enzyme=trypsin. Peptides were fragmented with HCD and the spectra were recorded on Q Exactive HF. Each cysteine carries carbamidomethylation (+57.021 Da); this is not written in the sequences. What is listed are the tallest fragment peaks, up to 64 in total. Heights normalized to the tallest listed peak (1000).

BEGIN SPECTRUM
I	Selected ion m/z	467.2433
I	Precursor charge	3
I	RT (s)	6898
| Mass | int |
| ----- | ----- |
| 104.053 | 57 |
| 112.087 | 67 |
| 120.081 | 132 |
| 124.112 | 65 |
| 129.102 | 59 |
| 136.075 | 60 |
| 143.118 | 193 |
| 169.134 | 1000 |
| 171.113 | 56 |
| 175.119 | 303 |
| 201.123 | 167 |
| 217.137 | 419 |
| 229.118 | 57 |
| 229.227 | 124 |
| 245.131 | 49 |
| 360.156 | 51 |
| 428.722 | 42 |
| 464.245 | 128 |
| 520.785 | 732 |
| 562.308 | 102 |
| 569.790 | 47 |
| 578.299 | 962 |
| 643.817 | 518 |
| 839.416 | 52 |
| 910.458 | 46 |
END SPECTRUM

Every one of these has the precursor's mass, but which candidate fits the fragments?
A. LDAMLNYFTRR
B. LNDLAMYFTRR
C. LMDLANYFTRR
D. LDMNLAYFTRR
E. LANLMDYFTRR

Candidate C, LMDLANYFTRR.

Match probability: 99%
What each peak is:
imm M: 104.05
imm R-NH3: 112.09
imm F: 120.08
imm Y: 136.08
y(1): 175.12
int(DL-CO): 201.12
a(2): 217.14
int(DL): 229.12
b(2): 245.13
b(3): 360.16
y(6)²⁺: 428.72
y(7)²⁺: 464.25
y(8)²⁺: 520.79
y(4)-NH3: 562.31
y(9)-NH3²⁺: 569.79
y(9)²⁺: 578.30
y(10)²⁺: 643.82
y(6)-NH3: 839.42
y(7)-NH3: 910.46